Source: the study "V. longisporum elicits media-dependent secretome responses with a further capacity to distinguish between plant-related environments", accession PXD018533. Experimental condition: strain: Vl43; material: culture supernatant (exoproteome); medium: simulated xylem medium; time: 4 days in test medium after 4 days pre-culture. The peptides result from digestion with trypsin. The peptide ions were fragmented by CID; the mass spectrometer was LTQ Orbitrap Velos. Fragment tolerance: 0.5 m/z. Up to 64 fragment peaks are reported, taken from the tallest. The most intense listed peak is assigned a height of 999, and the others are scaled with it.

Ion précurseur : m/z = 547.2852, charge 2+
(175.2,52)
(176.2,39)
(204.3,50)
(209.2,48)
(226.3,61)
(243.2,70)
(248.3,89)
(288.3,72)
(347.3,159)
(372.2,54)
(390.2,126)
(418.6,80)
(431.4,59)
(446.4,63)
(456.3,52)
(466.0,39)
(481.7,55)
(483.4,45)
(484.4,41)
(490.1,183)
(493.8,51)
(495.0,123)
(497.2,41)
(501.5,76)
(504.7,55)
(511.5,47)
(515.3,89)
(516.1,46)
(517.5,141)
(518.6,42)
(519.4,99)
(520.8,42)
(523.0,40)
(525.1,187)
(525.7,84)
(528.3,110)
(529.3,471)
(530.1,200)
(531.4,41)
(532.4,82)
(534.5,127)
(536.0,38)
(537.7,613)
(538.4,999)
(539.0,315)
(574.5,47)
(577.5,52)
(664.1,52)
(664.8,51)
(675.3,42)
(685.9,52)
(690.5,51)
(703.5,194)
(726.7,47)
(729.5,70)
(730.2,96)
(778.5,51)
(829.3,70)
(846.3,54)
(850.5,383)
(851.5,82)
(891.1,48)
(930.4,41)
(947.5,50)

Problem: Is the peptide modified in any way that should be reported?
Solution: No, none to report.

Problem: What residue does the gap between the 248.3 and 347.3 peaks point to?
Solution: The residue mass of valine (V) is 99.1, which matches the gap of 99.0.

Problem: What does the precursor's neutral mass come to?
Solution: Using (m/z − 1.00728) × 2, the mass is 1092.556 Da.

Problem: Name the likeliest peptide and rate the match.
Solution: GGSNNFGIVTK (confidence 99%)

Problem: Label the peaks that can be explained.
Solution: 248.3: y2 | 347.3: y3 | 517.5: y5 | 778.5: y7 | 390.2: y7^2 | 947.5: b10 | 729.5: b8-H2O | 288.3: a4 | 538.4: prec-H2O^2 | 518.6: y5 M+1

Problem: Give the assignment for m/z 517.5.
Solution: Ion y5 is the peak at m/z 517.5: the last 5 residues (GIVTK), charge 1+.

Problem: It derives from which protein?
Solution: Bifunctional solanapyrone synthase like protein (HYQ45_006417, A0A8I2ZSQ9), residues 228 to 238 (shared; other genes: 4).

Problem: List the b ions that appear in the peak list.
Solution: b10.